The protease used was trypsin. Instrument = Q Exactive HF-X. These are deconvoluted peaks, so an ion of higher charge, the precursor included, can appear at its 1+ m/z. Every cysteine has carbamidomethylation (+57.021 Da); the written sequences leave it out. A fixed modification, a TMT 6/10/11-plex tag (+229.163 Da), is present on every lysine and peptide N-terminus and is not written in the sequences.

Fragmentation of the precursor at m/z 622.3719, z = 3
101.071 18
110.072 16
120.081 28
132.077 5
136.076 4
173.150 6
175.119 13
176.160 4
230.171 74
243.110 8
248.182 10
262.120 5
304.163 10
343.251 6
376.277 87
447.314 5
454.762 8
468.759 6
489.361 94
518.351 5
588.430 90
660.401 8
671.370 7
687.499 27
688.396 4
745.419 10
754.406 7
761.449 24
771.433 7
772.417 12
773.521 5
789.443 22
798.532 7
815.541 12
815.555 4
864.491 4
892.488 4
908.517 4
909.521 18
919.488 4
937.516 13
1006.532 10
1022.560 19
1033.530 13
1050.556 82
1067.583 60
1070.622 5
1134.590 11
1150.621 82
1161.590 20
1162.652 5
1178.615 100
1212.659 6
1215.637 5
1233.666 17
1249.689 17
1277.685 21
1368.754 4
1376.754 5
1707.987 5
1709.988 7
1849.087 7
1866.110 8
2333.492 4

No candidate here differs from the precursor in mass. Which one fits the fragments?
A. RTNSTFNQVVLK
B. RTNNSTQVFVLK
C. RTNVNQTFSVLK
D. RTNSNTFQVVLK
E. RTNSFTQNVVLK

Candidate A: RTNSTFNQVVLK.

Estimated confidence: almost certain
Marked peaks: 1178.615 -> b8 | 489.361 -> y2 | 588.430 -> y3 | 376.277 -> y1 | 1150.621 -> a8 | 1050.556 -> b7 | 230.171 -> cleaved tag | 120.081 -> immonium F | 687.499 -> y4 | 761.449 -> a5 | 789.443 -> b5 | 1277.685 -> b9 | 1161.590 -> b8-NH3 | 1022.560 -> a7 | 101.071 -> immonium Q | 1249.689 -> a9 | 1033.530 -> b7-NH3 | 772.417 -> b5-NH3 | 745.419 -> b11^2 | 660.401 -> a4 | 243.110 -> internal NQ | 798.532 -> y5-NH3 | 671.370 -> b4-NH3 | 771.433 -> b5-H2O | 468.759 -> b6^2 | 1376.754 -> b10 | 262.120 -> internal FN | 815.555 -> y5 | 919.488 -> b6-NH3 | 688.396 -> b4